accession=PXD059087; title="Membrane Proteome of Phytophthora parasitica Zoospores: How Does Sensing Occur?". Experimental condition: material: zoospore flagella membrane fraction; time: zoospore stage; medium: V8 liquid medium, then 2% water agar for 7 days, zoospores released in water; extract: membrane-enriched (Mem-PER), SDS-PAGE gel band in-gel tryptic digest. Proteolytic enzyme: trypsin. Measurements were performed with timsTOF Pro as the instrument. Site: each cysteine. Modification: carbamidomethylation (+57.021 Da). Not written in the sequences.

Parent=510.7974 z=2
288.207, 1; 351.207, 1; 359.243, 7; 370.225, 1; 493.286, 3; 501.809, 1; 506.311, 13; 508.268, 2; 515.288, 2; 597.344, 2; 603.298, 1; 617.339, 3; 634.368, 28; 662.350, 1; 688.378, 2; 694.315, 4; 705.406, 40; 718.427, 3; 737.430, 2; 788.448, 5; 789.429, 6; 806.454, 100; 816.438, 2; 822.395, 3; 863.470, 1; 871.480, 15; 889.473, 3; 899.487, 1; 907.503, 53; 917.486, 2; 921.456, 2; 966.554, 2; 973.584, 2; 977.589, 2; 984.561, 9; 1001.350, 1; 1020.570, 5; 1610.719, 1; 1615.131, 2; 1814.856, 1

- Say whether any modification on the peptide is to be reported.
  No, none.

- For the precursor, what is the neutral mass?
  1019.580 Da [(m/z − 1.00728) × 2].

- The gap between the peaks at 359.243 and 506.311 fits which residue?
  The spacing of 147.068 matches phenylalanine (F), whose residue mass is 147.068.

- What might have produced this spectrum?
  ITTAQFALR (99%)

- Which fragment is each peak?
  288.207 y2 +LR, 359.243 y3 +A, 506.311 y4 +F, 634.368 y5 +Q, 705.406 y6 +A, 806.454 y7 +T, 907.503 y8 +T, 515.288 b5, 662.350 b6 +F, 617.339 y5-NH3, 688.378 y6-NH3, 788.448 y7-H2O, 789.429 y7-NH3